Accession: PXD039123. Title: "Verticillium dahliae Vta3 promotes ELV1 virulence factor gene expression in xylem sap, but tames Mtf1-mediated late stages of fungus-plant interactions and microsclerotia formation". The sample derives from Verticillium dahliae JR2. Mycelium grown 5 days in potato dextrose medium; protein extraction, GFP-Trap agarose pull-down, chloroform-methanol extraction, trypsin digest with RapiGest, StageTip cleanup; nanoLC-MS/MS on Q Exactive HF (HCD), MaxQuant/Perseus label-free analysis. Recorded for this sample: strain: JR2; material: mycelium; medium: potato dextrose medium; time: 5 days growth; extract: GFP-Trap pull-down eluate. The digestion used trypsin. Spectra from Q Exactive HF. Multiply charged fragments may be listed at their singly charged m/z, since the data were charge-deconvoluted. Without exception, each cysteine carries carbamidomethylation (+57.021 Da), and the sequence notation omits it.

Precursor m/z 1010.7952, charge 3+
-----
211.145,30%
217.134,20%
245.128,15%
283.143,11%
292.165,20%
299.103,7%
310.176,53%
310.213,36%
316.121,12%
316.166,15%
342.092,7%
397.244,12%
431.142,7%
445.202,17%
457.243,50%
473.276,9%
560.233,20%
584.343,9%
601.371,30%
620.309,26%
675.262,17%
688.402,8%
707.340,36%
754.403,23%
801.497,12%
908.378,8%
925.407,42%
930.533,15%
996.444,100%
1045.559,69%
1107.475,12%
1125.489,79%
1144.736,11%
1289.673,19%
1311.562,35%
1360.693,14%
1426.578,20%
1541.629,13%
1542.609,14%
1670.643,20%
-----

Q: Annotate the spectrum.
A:
310.18 → y2 +YK
457.24 → y3 +F
620.31 → y4 +Y
707.34 → y5 +S
925.41 → y6 +W(+31.99)
996.44 → y7 +A
1125.49 → y8 +E
1311.56 → y9 +W
1426.58 → y10 +D
1541.63 → y11 +D
1670.64 → y12 +E
292.17 → b2 +KY
601.37 → b5 +PIV
688.40 → b6 +S
801.50 → b7 +I
930.53 → b8 +E
1045.56 → b9 +D
1289.67 → b11 +PF
1360.69 → b12 +A
908.38 → y6-17
1107.48 → y8-18
584.34 → b5-17
211.15 → internal PI
217.13 → internal PF-28
245.13 → internal PF
310.21 → internal PIV
316.17 → internal PFA
397.24 → internal PIVS
431.14 → internal AEDD
473.28 → internal YPIV
560.23 → internal PFAED
675.26 → internal PFAEDD

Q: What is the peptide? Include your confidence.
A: KYPIVSIEDPFAEDDWEAW(+31.99)SYFYK
Reliability: strong, 90%
Alternative assignments: nothing close

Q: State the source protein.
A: Enolase (BJF96_g7533, A0A2J8FR21), residues 290 to 313.